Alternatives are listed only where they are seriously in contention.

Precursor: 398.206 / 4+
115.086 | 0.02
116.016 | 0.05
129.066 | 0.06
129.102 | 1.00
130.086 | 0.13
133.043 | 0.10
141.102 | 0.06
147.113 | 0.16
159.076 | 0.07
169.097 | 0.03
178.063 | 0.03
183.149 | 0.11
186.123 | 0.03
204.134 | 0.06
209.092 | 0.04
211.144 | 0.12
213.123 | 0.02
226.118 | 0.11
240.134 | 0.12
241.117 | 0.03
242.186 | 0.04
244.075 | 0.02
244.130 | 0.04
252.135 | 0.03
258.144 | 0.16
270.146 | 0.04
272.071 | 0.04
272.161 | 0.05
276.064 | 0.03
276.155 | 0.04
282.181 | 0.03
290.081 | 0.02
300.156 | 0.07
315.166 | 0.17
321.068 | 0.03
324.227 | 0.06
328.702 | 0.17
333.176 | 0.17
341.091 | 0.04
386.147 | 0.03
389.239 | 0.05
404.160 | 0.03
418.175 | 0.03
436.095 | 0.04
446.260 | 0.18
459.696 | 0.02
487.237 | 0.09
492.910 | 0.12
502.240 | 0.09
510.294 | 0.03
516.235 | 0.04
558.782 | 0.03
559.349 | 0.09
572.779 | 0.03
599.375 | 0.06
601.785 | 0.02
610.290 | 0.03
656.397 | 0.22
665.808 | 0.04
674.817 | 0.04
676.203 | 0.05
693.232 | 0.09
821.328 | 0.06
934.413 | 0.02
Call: LKEC[+57.0215]C[+57.0215]DKPLLE[+57.0215]K (0.75); something unlisted (0.25)
Fragment ions:
y1-H2O 129.102
y1-NH3 130.086
immonium C(cam) 133.043
y1 147.113
b2 242.186
y2-H2O 315.166
internal PLL 324.227
y5²⁺ 328.702
y2 333.176
internal C[+57.0215]DK 404.160
internal KEC[+57.0215] 418.175
internal C[+57.0215]C[+57.0215]D 436.095
y3 446.260
y11³⁺ 492.910
internal PLLE[+57.0215] 510.294
b8²⁺ 516.235
y4 559.349
b9²⁺ 572.779
y9-NH3²⁺ 601.785
y9²⁺ 610.290
y5 656.397
y10-H2O²⁺ 665.808
y10²⁺ 674.817
b7 934.413

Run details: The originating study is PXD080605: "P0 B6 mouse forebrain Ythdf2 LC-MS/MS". Sample species: Mus musculus. The study identifies proteins that interact with the m6A reader Ythdf2 in newborn (P0) mouse forebrain, and asks how m6A loss changes these interactions. Forebrain lysates from Mettl14 Nestin-Cre conditional knockout and wild-type mice were immunoprecipitated with an anti-Ythdf2 antibody or with control IgG, and the bound proteins were analysed by LC-MS/MS. Recorded for this sample: strain: C57BL/6; material: forebrain; time: postnatal day 0; genotype: Mettl14 conditional knockout (Nestin-Cre); treatment: IgG control pull-down; extract: co-immunoprecipitation, in-gel digest. The protease used was trypsin. MS2 spectra: HCD, acquired on Q Exactive Plus.